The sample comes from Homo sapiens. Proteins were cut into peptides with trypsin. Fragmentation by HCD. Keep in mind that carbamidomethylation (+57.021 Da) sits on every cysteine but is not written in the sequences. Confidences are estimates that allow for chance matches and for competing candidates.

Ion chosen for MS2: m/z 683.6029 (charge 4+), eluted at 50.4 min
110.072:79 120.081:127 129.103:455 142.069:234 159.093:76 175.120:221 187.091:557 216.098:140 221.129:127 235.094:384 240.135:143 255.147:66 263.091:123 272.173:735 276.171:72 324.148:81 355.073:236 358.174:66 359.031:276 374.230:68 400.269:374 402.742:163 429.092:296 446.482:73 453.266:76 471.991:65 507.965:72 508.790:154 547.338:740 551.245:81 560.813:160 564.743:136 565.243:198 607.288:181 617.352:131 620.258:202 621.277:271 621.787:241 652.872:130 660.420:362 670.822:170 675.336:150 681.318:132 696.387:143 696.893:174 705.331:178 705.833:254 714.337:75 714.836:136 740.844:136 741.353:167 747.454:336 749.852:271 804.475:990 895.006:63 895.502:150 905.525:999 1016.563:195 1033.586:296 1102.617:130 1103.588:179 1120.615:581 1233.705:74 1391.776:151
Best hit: MMKNDWHGGAIVSALSQTGSLFKPR (prob. 0.99)
Molecular formula: C120H191N35O34S2; Calculated monoisotopic mass: 2730.3734 Da; Precursor mass error: +3.3 ppm; Intensity explained: 76%; Cleavages seen: 18 of 24; Protein: Small ribosomal subunit protein mS29 (DAP3, P51398); Location: 296-320; Taxon: Homo sapiens; Neutral mass: 2730.382 Da
Annotated peaks: immonium H (110.072), immonium F (120.081), immonium W (159.093), y1 (175.120), b3-18^2 (187.091), internal-SQ (216.098), a2 (235.094), y2-17 (255.147), b2 (263.091), y2 (272.173), internal-FK (276.171), internal-WH (324.148), internal-KND (358.174), y6^2 (374.230), y3 (400.269), y7^2 (402.742), y8^2 (453.266), y9-17^2 (508.790), y4 (547.338), y10^2 (560.813), b10^2 (564.743), y11^2 (617.352), b5 (620.258), b11^2 (621.277), y12^2 (652.872), y5 (660.420), b12^2 (670.822), y13^2 (696.387), y13^2 isotope (696.893), b13-18^2 (705.331), b13-18^2 isotope (705.833), b13^2 (714.337), b14-18^2 (740.844), y6 (747.454), b14^2 (749.852), y7 (804.475), y18^2 (895.006), y8 (905.525), y9-17 (1016.563), y9 (1033.586), y10-18 (1102.617), y10-17 (1103.588), y10 (1120.615), y11 (1233.705), y13 (1391.776)